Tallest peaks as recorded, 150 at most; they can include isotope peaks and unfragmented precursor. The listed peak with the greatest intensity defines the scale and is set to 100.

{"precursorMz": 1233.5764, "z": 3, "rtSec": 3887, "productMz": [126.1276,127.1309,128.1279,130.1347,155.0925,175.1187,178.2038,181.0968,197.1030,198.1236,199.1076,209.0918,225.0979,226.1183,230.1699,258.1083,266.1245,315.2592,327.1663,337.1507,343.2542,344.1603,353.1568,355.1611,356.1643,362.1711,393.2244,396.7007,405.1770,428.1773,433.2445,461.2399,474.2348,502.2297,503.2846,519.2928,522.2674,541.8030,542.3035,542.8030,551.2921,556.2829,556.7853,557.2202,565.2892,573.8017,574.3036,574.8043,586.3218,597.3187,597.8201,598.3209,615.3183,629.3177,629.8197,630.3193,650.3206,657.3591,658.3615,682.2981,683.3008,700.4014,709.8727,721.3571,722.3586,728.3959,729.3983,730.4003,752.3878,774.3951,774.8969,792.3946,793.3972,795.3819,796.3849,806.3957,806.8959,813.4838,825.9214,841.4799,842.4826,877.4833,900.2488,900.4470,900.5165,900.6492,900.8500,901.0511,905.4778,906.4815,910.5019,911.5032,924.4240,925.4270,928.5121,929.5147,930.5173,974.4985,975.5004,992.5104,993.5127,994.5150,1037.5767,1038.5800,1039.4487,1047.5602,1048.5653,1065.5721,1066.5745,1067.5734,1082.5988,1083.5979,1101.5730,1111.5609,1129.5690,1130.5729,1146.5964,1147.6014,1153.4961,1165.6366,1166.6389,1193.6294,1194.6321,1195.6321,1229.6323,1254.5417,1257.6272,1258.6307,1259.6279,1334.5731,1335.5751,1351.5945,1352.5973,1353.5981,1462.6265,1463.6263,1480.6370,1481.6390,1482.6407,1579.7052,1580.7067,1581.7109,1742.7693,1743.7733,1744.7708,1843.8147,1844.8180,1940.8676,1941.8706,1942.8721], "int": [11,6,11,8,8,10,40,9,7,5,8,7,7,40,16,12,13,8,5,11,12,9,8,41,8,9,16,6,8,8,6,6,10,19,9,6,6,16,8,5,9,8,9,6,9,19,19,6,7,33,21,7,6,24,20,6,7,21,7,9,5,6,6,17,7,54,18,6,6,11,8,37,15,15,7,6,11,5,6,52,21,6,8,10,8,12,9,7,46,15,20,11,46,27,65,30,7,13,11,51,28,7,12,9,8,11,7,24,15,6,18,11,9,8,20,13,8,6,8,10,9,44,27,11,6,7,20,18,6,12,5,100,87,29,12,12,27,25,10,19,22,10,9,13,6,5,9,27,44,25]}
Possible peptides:
1. [TMT6plex]-LC[Carbamidomethyl]M[Oxidation]AALSHQPQEFPTYVEPTNDEIC[Carbamidomethyl]EAFR (0.99)
Chemical formula: C158[13C]4H245N40[15N]O52S3 | Precursor error: +0.5 ppm | Bonds covered: 25 of 28 | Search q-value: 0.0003 | Source protein: Vitamin D-binding protein (Gc, P21614) | Order not fixed by the main ion series: P10-E12, A27-F28
Matched peaks:
- 126.1276: reporter
- 127.1309: reporter
- 128.1279: reporter
- 130.1347: reporter
- 175.1187: y1
- 181.0968: int(PT-H2O)
- 197.1030: int(SH-CO)
- 198.1236: int(QP-CO)
- 199.1076: int(PT)
- 225.0979: int(SH)
- 226.1183: int(QP)
- 230.1699: intact tag
- 258.1083: int(QE)
- 266.1245: int(HQ)
- 315.2592: a1
- 337.1507: int(PQE-H2O)
- 343.2542: b1
- 344.1603: int(PTY-H2O)
- 353.1568: int(SHQ)
- 355.1611: int(PQE)
- 356.1643: int(PQE) isotope
- 362.1711: int(PTY)
- 393.2244: y3
- 405.1770: int(QEF)
- 428.1773: int(PTND)
- 461.2399: int(PTYV)
- 502.2297: int(PQEF)
- 503.2846: b2
- 522.2674: y4
- 556.2829: b8-H2O++
- 556.7853: b8-H2O++ isotope
- 557.2202: int(PTNDE)
- 565.2892: b8++
- 586.3218: b3-CH4SO
- 629.3177: b9++
- 629.8197: b9++ isotope
- 630.3193: b9++ 2nd isotope
- 650.3206: b3
- 657.3591: b4-CH4SO
- 658.3615: b4-CH4SO isotope
- 682.2981: y5
- 683.3008: y5 isotope
- 721.3571: b4
- 722.3586: b4 isotope
- 728.3959: b5-CH4SO
- 729.3983: b5-CH4SO isotope
- 730.4003: b5-CH4SO 2nd isotope
- 792.3946: b5
- 793.3972: b5 isotope
- 795.3819: y6
- 796.3849: y6 isotope
- 806.3957: b12++
- 806.8959: b12++ isotope
- 841.4799: b6-CH4SO
- 842.4826: b6-CH4SO isotope
- 877.4833: a6
- 905.4778: b6
- 906.4815: b6 isotope
- 924.4240: y7
- 925.4270: y7 isotope
- 928.5121: b7-CH4SO
- 929.5147: b7-CH4SO isotope
- 930.5173: b7-CH4SO 2nd isotope
- 974.4985: b7-H2O
- 975.5004: b7-H2O isotope
- 992.5104: b7
- 993.5127: b7 isotope
- 994.5150: b7 2nd isotope
- 1039.4487: y8
- 1065.5721: b8-CH4SO
- 1066.5745: b8-CH4SO isotope
- 1067.5734: b8-CH4SO 2nd isotope
- 1101.5730: a8
- 1111.5609: b8-H2O
- 1129.5690: b8
- 1130.5729: b8 isotope
- 1153.4961: y9
- 1193.6294: b9-CH4SO
- 1194.6321: b9-CH4SO isotope
- 1195.6321: b9-CH4SO 2nd isotope
- 1229.6323: a9
- 1254.5417: y10
- 1257.6272: b9
- 1258.6307: b9 isotope
- 1259.6279: b9 2nd isotope
- 1334.5731: y11-NH3
- 1335.5751: y11-NH3 isotope
- 1351.5945: y11
- 1352.5973: y11 isotope
- 1353.5981: y11 2nd isotope
- 1462.6265: y12-H2O
- 1463.6263: y12-H2O isotope
- 1480.6370: y12
- 1481.6390: y12 isotope
- 1482.6407: y12 2nd isotope
- 1579.7052: y13
- 1580.7067: b25-NH3++
- 1742.7693: y14
- 1743.7733: y14 isotope
- 1744.7708: y14 2nd isotope
- 1843.8147: y15
- 1844.8180: y15 isotope
- 1940.8676: y16
- 1941.8706: y16 isotope
- 1942.8721: y16 2nd isotope

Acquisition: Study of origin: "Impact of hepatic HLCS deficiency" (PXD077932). Organism of origin: Mus musculus. Experimental condition: run type: fraction series; material: liver; genotype: Hlcs floxed; time: 24 h fasted; tmt mix: eGFP-injected control and iCre-injected Hlcs liver knockout; fraction: 14. Proteolytic enzyme: trypsin. These are HCD spectra acquired on Orbitrap Fusion Lumos.